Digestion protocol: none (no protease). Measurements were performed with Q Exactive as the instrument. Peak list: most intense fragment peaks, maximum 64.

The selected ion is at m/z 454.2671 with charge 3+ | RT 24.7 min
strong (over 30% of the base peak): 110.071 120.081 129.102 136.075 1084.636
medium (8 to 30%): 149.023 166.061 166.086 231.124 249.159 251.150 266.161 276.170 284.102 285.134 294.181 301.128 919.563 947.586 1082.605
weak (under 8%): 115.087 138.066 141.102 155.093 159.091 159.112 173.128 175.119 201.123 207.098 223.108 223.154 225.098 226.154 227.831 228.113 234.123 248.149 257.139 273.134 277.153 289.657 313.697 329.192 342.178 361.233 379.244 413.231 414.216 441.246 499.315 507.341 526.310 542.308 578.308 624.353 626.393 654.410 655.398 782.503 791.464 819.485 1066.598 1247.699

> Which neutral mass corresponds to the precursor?
Neutral mass: 1359.779 Da; formula: (m/z − 1.00728) × 3.

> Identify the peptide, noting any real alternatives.
IYHKLKHFKF [99%]

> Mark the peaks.
166.086 is y1 | 294.181 is y2 | 441.246 is y3 | 578.308 is y4 | 289.657 is y4++ | 819.485 is y6 | 947.586 is y7 | 1084.636 is y8 | 1247.699 is y9 | 624.353 is y9++ | 277.153 is b2 | 414.216 is b3 | 542.308 is b4 | 655.398 is b5 | 276.170 is y2-H2O | 249.159 is a2 | 257.139 is internal HF-CO | 266.161 is internal HK | 273.134 is internal YH-CO | 285.134 is internal HF | 301.128 is internal YH | 379.244 is internal HKL | 413.231 is internal KHF | 507.341 is internal HKLK | 526.310 is internal LKHF | 110.071 is immonium H | 120.081 is immonium F | 136.075 is immonium Y

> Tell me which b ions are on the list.
b2, b3, b4 and b5.

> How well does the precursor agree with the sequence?
The computed m/z is 454.2678; the error is therefore -1.5 ppm.

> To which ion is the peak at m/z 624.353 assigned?
m/z 624.353 corresponds to y9++, i.e. the last 9 residues (YHKLKHFKF), charge 2+.